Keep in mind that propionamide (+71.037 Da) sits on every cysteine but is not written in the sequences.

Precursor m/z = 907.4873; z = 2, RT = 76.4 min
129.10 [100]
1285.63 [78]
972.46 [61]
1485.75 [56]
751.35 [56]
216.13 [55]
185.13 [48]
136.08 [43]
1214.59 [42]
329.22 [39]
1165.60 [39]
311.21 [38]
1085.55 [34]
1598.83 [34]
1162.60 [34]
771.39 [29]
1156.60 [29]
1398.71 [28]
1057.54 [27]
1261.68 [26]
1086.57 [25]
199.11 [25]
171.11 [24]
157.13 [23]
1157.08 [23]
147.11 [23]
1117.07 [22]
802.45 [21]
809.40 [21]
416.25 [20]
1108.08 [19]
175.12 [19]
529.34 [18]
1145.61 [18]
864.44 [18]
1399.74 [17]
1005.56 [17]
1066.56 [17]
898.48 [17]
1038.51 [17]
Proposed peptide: SKLSLAEIYEQEYIK
Reliability: 99%
Molecular formula: C83H132N18O27; Monoisotopic mass: 1812.9509 Da; Protein match: U3 small nucleolar ribonucleoprotein protein MPP10 (MPHOSPH10, O00566); Residues whose order the peaks leave open: S1-K2, E10-I14
Fragment annotation: 129.10 -> y1-18, 1285.63 -> y10, 972.46 -> y7, 1485.75 -> y12, 216.13 -> b2, 185.13 -> internal LA, 136.08 -> Imm-Y, 1214.59 -> y9, 329.22 -> b3, 311.21 -> b3-18, 1085.55 -> y8, 1598.83 -> y13, 1398.71 -> y11, 199.11 -> b2-17, 157.13 -> internal LA-28, 147.11 -> y1, 809.40 -> y6, 416.25 -> b4, 529.34 -> b5, 1005.56 -> b9, 898.48 -> prec-18(2+)

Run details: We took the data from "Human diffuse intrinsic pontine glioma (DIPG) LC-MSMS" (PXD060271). The sample was sourced from Homo sapiens. Cleaved with trypsin. Data were collected with HCD fragmentation on Q Exactive HF.